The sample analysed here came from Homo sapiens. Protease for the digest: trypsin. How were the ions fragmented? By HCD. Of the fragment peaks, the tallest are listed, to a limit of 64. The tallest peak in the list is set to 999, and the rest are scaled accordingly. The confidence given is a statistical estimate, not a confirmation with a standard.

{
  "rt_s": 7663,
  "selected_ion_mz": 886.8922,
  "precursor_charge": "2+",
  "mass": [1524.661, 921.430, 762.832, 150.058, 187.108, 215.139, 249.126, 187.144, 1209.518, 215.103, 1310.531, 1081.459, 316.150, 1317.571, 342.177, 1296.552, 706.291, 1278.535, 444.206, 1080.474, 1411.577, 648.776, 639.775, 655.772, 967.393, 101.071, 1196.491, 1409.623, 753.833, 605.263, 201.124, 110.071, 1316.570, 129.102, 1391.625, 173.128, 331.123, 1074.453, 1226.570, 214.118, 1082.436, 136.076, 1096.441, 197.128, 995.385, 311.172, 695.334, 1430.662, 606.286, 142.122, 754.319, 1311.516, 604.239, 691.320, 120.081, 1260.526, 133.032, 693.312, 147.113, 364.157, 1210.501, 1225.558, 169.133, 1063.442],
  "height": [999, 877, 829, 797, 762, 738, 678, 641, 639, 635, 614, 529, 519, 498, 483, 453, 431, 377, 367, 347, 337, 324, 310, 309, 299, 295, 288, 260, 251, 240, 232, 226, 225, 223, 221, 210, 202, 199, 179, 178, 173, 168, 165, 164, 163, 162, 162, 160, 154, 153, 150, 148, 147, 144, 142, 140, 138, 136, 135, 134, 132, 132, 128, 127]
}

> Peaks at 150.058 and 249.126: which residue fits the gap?
The step is 99.068; valine (V) has residue mass 99.068 and matches it.

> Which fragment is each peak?
y1	150.058
y2	249.126
y3	364.157
y6	693.312
b2	215.139
b4	444.206
b5	604.239
b8	967.393
b9	1080.474
b10	1209.518
b10++	605.263
b11	1296.552
b11++	648.776
b12	1409.623
b13	1524.661
b13++	762.832
b2-H2O	197.128
b3-H2O	311.172
b9-NH3	1063.442
b11-H2O	1278.535
b11-H2O++	639.775
b12-H2O	1391.625
b13-H2O++	753.833
b13-NH3++	754.319
a2	187.144
int(SI-CO)	173.128
int(DV-CO)	187.108
int(SI)	201.124
int(DV)	215.103
int(SID)	316.150
int(TND)	331.123
int(PEHLE)	606.286
imm. H	110.071

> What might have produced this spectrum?
ITNDC(cam)PEHLESIDVM, 99%

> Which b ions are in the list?
b2, b4, b5, b8, b9, b10, b11, b12 and b13.

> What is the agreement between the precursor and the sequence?
The m/z should be 886.8951 in theory, so the error is -3.3 ppm.